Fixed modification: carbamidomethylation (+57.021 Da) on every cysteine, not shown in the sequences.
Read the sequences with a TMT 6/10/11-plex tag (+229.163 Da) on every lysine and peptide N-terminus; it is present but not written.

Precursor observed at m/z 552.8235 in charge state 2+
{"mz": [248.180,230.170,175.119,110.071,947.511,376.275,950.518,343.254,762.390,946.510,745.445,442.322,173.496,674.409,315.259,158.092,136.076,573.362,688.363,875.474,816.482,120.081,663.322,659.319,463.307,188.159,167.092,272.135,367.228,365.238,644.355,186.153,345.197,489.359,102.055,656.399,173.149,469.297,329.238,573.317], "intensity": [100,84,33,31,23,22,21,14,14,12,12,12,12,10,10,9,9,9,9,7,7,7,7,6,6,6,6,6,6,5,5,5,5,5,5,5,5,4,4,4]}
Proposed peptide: LVMTAANR
Est. probability: 99%
Mods: only the fixed ones
Mass error: +0.0 ppm
Intensity explained: 41%
Cleavages seen: 7 of 7
Precursor neutral mass: 1103.632 Da
Residues the ladder does not order: none
Fragment annotation: 158.092: y1-NH3+, 175.119: y1+, 230.170: tag ion, 272.135: y2-NH3+, 315.259: a1+, 343.254: b1+, 442.322: b2+, 573.362: b3+, 656.399: b4-H2O+, 663.322: y6+, 674.409: b4+, 745.445: b5+, 762.390: y7+, 816.482: b6+

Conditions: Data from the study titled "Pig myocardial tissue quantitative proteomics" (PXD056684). This one is from Sus scrofa domesticus. Peptides were produced with trypsin as the protease. Fragmentation was carried out by HCD, with Orbitrap Fusion as the instrument.